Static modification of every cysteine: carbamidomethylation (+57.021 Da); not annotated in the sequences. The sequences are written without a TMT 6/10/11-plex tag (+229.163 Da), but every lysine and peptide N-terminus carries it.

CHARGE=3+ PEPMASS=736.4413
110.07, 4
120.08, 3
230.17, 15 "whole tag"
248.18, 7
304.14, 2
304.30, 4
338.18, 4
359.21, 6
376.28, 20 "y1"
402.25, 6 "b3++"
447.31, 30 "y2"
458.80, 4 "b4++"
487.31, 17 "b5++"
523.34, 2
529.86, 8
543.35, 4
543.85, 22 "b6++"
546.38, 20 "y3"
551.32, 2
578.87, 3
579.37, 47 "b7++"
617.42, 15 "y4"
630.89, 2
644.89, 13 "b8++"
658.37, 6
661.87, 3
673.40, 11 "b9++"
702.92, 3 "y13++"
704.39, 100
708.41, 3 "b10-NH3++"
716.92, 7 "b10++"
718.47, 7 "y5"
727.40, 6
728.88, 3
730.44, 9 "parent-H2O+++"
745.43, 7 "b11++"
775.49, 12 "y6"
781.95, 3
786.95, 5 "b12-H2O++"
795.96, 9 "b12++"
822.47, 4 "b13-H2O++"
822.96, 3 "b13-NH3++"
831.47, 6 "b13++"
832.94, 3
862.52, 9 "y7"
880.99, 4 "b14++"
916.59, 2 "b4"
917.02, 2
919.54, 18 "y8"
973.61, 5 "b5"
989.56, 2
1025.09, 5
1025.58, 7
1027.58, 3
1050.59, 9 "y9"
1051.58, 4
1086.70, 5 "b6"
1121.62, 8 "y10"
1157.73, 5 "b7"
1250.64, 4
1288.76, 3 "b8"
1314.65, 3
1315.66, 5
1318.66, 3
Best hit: KSEIGIAMGSGTAVAK [near certain]
Elemental formula: C88[13C]12H174N21[15N]3O28S | Calculated mass: 2206.2964 Da | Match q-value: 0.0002 | Observed mass: 2206.302 Da | Residues the ladder does not order: K1-E3

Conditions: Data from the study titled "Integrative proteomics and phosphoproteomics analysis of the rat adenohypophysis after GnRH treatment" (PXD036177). Source organism: Rattus norvegicus. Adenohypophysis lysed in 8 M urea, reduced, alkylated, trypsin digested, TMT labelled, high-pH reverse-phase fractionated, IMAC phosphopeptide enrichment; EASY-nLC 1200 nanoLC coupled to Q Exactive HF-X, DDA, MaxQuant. Recorded for this sample: material: adenohypophysis; multiplexed conditions: negative control and GnRH (gonadorelin) treated. The proteins underwent trypsin digestion. The experiment used HCD for fragmentation.